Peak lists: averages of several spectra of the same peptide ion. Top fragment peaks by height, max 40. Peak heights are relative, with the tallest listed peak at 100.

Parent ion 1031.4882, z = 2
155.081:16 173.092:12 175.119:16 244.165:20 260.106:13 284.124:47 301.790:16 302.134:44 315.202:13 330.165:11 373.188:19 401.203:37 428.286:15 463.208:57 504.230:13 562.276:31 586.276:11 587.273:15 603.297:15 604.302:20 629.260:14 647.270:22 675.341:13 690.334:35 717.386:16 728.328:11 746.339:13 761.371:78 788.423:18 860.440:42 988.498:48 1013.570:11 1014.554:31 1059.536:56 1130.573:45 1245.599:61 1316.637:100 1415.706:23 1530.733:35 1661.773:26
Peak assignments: {"y1": 175.119, "y3": 463.208, "y4": 562.276, "y5": 690.334, "y6": 761.371, "y7": 860.440, "y8": 988.498, "y9": 1059.536, "y10": 1130.573, "y11": 1245.599, "y12": 1316.637, "y13": 1415.706, "y14": 1530.733, "y15": 1661.773, "b2": 173.092, "b3": 302.134, "b4": 401.203, "b6": 647.270, "b7": 746.339, "b2-H2O": 155.081, "b3-H2O": 284.124, "b6-H2O": 629.260, "b7-H2O": 728.328, "int. VC(cam)": 260.106, "int. TEV": 330.165}
Sequence: ATEVMDVADAAQVAQVC(cam)QR (firm)
Modifications: carbamidomethylation on C17
Theoretical neutral mass: 2060.9619 Da
Backbone bonds with an ion: 16 of 18
From protein: 2,3-dihydro-2,3-dihydroxybenzoate dehydrogenase (entA, P15047)
Position in protein: 47-65

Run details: The material is from Escherichia coli. Fragmented by HCD.